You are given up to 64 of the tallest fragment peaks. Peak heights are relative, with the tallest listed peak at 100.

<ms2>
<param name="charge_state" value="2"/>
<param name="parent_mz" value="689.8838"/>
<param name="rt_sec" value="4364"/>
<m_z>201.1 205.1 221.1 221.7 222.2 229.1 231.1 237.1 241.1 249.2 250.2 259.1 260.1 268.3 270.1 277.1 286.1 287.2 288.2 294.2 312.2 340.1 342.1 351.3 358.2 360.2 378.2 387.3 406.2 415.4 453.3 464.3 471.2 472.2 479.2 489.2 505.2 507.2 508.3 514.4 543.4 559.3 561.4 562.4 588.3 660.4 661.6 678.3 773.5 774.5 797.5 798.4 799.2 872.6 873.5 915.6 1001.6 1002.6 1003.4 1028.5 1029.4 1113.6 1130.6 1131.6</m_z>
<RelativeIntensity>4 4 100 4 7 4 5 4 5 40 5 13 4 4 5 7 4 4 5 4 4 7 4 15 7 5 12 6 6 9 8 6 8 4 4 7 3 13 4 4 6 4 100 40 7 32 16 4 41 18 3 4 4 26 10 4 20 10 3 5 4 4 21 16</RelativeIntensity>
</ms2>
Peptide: TFEEVLVPIGFK, high
Chemical formula: C67H103N13O18
Mass error: -1.0 ppm
Matched intensity: 78%
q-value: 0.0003
Termini: one end was not made by the enzyme
Residues the ladder does not order: T1-F2, F11-K12
Fragment ions: 294.2 -> y2 | 351.3 -> y3 | 464.3 -> y4 | 561.4 -> y5 | 660.4 -> y6 | 773.5 -> y7 | 387.3 -> y7²⁺ | 872.6 -> y8 | 1001.6 -> y9 | 1130.6 -> y10 | 249.2 -> b2 | 378.2 -> b3 | 507.2 -> b4 | 1028.5 -> b9 | 277.1 -> y2-NH3 | 543.4 -> y5-H2O | 1113.6 -> y10-NH3 | 231.1 -> b2-H2O | 360.2 -> b3-H2O | 489.2 -> b4-H2O | 588.3 -> b5-H2O | 221.1 -> a2 | 479.2 -> a4 | 508.3 -> b4 iso1 | 562.4 -> y5 iso1 | 661.6 -> y6 iso1 | 774.5 -> y7 iso1 | 873.5 -> y8 iso1 | 1002.6 -> y9 iso1 | 1131.6 -> y10 iso1

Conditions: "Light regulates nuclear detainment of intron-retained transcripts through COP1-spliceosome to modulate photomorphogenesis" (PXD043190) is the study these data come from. Source organism: Arabidopsis thaliana. Sample conditions: genotype: DCS5 overexpression (YFP tag); treatment: immunoprecipitation bait DCS5 (YFP tag). The enzyme used for digestion was trypsin. Instrument: Orbitrap Fusion (fragmentation by HCD). Fragment tolerance: 0.5 m/z.